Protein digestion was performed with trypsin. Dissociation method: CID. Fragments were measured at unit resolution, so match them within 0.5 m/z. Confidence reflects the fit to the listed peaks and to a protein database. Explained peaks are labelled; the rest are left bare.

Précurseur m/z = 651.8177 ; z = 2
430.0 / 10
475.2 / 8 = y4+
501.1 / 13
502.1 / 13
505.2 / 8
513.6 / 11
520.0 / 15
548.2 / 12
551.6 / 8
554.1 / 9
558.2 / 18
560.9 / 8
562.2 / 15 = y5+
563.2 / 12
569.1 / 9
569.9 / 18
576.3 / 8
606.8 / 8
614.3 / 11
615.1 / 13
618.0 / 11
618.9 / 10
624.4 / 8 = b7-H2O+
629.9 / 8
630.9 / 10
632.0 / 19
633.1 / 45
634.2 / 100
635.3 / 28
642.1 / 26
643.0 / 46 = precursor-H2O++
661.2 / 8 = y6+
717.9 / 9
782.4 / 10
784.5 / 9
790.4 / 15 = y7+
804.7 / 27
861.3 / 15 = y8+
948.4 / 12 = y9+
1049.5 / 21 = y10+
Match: GPVTSAEVSQDGR - near certain, 99%
Modifications: none
Monoisotopic mass: 1301.6212 Da
Mass error: -0.2 ppm
Intensity explained: 22%
Bond coverage: 7 of 12